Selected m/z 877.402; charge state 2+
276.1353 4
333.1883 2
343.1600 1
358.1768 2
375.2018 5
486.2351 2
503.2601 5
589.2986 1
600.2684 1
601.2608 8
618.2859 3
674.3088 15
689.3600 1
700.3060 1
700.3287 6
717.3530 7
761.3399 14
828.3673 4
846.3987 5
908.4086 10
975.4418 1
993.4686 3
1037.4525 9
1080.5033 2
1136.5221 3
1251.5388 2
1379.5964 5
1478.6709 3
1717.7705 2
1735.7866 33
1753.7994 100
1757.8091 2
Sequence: QFVQDVEFSPEDASR
ID confidence: 99%
Other contenders: nothing close
Modified residues: none | Calculated mass: 1752.7955 Da | Share of listed intensity explained: 83% | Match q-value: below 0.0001 | Source protein: 2-isopropylmalate synthase (leuA, B2ULC1) | Residues: 132-146 | Organism: Akkermansia muciniphila | Stretches of unproven order: Q1-F2, P10-D12, A13-R15
Marked peaks: {"p": 1753.80, "y6": 674.31, "y7": 761.34, "y8": 908.41, "y9": 1037.45, "b5-NH3": 601.26, "b6": 717.35, "b6-NH3": 700.33, "b7": 846.40, "b3": 375.20, "b4": 503.26, "y12": 1379.60, "b2": 276.14, "b5": 618.29, "y10": 1136.52, "b8": 993.47, "y13": 1478.67, "b4-NH3": 486.24, "b9": 1080.50, "y11": 1251.54, "y3": 333.19, "b3-NH3": 358.18, "a6": 689.36, "internal VQD": 343.16}

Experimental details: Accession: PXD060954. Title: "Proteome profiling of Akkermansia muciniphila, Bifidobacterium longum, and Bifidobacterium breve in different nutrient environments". Source species: Akkermansia muciniphila ATCC BAA-835. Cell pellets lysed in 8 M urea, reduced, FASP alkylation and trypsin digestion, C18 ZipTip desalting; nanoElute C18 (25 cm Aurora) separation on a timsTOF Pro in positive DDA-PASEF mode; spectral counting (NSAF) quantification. Sample conditions: strain: ATCC BAA-835; treatment: monoculture; medium: BHI base medium; material: cell pellet; time: 24 h. Enzyme: trypsin. The instrument in this experiment was timsTOF Pro.